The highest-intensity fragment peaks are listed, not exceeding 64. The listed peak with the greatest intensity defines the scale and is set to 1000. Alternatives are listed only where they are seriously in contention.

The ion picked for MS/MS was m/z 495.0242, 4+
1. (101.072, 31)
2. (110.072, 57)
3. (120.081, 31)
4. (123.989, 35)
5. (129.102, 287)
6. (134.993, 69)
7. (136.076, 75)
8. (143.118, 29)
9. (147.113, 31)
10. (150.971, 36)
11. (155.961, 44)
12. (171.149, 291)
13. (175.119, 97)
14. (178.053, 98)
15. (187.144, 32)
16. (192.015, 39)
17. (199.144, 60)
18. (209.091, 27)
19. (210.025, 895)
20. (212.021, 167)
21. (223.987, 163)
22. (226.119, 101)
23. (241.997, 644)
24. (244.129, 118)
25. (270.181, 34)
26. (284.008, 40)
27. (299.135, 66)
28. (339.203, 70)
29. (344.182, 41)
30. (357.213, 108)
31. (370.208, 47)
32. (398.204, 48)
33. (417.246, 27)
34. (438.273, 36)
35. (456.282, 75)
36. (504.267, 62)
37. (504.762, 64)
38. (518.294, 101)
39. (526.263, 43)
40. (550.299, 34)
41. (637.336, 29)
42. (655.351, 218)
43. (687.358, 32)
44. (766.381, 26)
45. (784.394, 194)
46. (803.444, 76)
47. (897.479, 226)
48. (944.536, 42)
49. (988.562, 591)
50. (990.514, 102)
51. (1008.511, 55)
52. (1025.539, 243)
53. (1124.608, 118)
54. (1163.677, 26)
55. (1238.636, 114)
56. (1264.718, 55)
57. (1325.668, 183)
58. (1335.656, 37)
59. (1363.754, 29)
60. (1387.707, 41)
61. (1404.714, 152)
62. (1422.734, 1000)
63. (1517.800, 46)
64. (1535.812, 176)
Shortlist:
1) VVDKLPSNVQIEHTLER 99%
Mods: none | Theoretical neutral mass: 1976.0691 Da | Precursor mass error: -0.7 ppm | Taxon: Acanthamoeba castellanii | Observed mass: 1976.068 Da | Stretches of unproven order: D3-K4, P6-N8, L15-E16
Fragment matches:
m/z 101.07: Imm-Q
m/z 110.07: Imm-H
m/z 171.15: a2
m/z 175.12: y1
m/z 199.14: b2
m/z 244.13: internal-DK
m/z 299.14: internal-PSN
m/z 344.18: internal-TLE
m/z 357.21: internal-DKL
m/z 398.20: internal-PSNV
m/z 417.25: y3
m/z 456.28: internal-VDKL
m/z 504.27: y8-H2O++
m/z 504.76: y8-NH3++
m/z 518.29: y4
m/z 526.26: internal-PSNVQ
m/z 637.34: y5-H2O
m/z 655.35: y5
m/z 766.38: y6-H2O
m/z 784.39: y6
m/z 897.48: y7
m/z 1008.51: y8-NH3
m/z 1025.54: y8
m/z 1124.61: y9
m/z 1404.71: y12-H2O
m/z 1422.73: y12
m/z 1517.80: y13-H2O
m/z 1535.81: y13

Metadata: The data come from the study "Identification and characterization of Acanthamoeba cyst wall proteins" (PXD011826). Sample origin: Acanthamoeba castellanii str. Neff. Sample details: strain: Neff; material: purified mature cyst walls. Protein digestion was performed with trypsin.